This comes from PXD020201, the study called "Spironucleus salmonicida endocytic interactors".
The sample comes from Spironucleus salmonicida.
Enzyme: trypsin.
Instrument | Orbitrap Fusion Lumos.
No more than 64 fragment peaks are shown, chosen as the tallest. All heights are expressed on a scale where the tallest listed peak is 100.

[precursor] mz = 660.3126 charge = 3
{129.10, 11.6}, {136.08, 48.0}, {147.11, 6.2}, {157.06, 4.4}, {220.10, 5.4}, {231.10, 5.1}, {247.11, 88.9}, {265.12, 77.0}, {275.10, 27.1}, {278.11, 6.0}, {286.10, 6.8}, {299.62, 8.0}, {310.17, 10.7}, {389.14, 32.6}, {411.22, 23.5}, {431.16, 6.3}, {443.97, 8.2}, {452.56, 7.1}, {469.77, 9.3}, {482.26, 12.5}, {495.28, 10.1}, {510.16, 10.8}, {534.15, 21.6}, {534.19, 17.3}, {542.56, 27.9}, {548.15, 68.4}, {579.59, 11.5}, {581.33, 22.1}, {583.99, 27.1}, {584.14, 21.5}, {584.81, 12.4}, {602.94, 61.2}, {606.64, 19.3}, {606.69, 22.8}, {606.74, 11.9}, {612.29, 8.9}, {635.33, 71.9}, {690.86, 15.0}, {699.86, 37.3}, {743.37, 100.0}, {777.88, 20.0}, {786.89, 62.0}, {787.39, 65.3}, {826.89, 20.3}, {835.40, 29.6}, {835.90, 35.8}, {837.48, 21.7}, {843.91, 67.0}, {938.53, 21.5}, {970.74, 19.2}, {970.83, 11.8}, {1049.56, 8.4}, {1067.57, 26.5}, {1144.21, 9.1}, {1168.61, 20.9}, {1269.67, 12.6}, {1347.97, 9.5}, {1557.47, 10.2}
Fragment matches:
147.11 y1 +K
310.17 y2 +Y
411.22 y3 +T
482.26 y4 +A
581.33 y5 +V
837.48 y7 +KQ
938.53 y8 +T
469.77 y8++
1067.57 y9 +E
1168.61 y10 +T
584.81 y10++
1269.67 y11 +T
635.33 y11++
699.86 y12++ +E
743.37 y13++ +S
786.89 y14++ +S
843.91 y15++ +N
129.10 y1-H2O
1049.56 y9-H2O
690.86 y12-H2O++
777.88 y14-H2O++
275.10 b2-H2O
389.14 b3-H2O
265.12 a2
231.10 ET internal
278.11 YN internal
136.08 imm Y
787.39 y14++ M+1
Plausible peptides:
1. EYNSSETTETKQVATYK: 99%
Mods: none
Formula: C84H131N21O34
Monoisotopic mass: 1977.9167 Da
Precursor mass error: -0.4 ppm
Share of listed intensity explained: 58%
Backbone bonds with an ion: 14 of 16
Taxon: Spironucleus salmonicida
Observed mass: 1977.916 Da
Order not fixed by the main ion series: E1-Y2, K11-Q12